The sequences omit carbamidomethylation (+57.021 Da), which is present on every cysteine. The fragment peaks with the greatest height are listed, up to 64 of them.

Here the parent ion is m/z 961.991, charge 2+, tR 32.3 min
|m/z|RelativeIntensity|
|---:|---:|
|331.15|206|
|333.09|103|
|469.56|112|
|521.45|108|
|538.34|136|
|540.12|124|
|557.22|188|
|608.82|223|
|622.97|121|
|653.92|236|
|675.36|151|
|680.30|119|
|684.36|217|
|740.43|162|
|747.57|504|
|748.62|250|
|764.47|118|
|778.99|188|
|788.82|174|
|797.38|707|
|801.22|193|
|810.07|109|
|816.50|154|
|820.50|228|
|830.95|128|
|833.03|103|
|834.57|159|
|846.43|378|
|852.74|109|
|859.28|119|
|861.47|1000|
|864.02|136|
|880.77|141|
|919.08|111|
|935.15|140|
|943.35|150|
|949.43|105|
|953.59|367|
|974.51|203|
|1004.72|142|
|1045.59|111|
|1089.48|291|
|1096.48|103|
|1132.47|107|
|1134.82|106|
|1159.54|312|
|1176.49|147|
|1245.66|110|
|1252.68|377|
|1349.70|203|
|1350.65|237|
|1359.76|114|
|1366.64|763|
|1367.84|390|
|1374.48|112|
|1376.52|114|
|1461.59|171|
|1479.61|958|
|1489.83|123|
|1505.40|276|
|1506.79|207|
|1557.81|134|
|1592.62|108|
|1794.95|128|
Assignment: SNEILNYDKVAEESLAK
How sure: 0.99
Modified residues: none | Molecular formula: C83H135N21O31 | Calculated mass: 1921.9633 Da | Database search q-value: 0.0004 | From protein: Carbon monoxide dehydrogenase (cooS, A0A5D0WUD3) | Location: 2-18 | Taxon: Acetobacterium wieringae | Order taken from the database: S1-N2, E3-I4, A11-E12, E13-K17
Labelled peaks:
ion	m/z
y3 or b3	331.15
b5-NH3	540.12
b5	557.22
y13 2+	740.43
y7	747.57
y7 isotope	748.62
b7-H2O	816.50
b7	834.57
y8	846.43
y15 2+	861.47
b8	949.43
y9	974.51
y10	1089.48
b10-NH3	1159.54
b10	1176.49
y11	1252.68
y12-NH3	1349.70
y12	1366.64
y12 isotope	1367.84
b12	1376.52
y13	1479.61
b14 or y14	1592.62

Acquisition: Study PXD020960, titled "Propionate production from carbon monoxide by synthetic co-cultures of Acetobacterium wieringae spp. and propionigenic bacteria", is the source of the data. The study's record names Acetobacterium wieringae and Anaerotignum neopropionicum DSM 3847. Cell pellets lysed in SDS buffer with sonication; 60 µg protein run shortly on SDS-PAGE, lane cut into four slices, reduced, alkylated, in-gel trypsin digested, C18 cleanup; nanoLC C18 reversed phase, LTQ-Orbitrap XL positive mode, data-dependent CID MS/MS, label-free quantitation. The sample: strain: Acetobacterium wieringae strain JM + Anaerotignum neopropionicum DSM 3847; material: cell pellet; treatment: carbon monoxide with 20 mM acetate; medium: basal medium with 1 mM formate, 0.1 g/L yeast extract, 20 mM acetate, CO/N2/CO2 (50:30:20) headspace; time: day 15; extract: SDS lysate, in-gel trypsin digest; fraction: gel slice 1. The protease used was trypsin. Ion dissociation was performed by CID. Low-resolution MS/MS; allow 0.5 m/z on fragment masses.